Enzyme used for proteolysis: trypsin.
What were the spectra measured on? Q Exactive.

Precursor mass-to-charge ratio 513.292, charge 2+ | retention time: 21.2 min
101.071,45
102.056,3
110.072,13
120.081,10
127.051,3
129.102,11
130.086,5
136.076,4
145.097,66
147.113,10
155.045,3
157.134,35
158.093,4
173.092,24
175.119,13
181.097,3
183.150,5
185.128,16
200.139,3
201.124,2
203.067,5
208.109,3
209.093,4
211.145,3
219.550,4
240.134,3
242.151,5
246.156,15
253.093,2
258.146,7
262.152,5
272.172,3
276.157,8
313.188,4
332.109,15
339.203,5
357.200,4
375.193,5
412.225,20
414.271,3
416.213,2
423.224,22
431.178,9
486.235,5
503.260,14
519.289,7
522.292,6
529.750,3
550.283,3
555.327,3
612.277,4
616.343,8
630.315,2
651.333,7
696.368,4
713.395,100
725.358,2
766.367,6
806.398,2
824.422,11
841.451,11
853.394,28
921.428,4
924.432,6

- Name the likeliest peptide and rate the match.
  ALQPIQEAR
Confidence in the match: high

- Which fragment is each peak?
  101.071 [Q immonium], 102.056 [E immonium], 157.134 [a2], 158.093 [y1-NH3], 175.119 [y1], 183.150 [internal PI-CO], 185.128 [b2], 211.145 [internal PI], 242.151 [internal LQ], 246.156 [y2], 313.188 [b3], 339.203 [internal LQP], 357.200 [y6++], 412.225 [y7-H2O++], 486.235 [y4-NH3], 503.260 [y4], 616.343 [y5], 696.368 [y6-NH3], 713.395 [y6], 824.422 [y7-NH3], 841.451 [y7]

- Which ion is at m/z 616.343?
  Assignment for m/z 616.343: y5, i.e. the last 5 residues (IQEAR), charge 1+.

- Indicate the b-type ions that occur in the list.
  b2 and b3.